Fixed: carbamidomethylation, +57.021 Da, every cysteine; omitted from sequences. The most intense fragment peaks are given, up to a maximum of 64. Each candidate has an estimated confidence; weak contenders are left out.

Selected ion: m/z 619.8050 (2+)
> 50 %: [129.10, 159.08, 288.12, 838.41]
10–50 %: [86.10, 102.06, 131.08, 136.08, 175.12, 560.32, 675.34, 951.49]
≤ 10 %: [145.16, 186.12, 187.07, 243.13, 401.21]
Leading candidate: TGEIYDSVQAR
Reliability: 99%
Lower-ranked matches: none close
Modified residues: none | Theoretical neutral mass: 1237.5939 Da | Precursor mass error: +1.3 ppm | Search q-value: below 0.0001 | Stretches of unproven order: T1-G2, S7-A10
Assignments:
* 86.10 = Imm-L/I
* 102.06 = Imm-E
* 131.08 = a2
* 136.08 = Imm-Y
* 159.08 = b2
* 175.12 = y1
* 187.07 = GE internal
* 243.13 = EI internal
* 288.12 = b3
* 560.32 = y5
* 675.34 = y6
* 838.41 = y7
* 951.49 = y8

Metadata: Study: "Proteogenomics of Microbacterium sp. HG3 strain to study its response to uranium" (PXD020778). Sample species: Microbacterium sp. The digesting enzyme was trypsin. Source instrument: Q Exactive HF.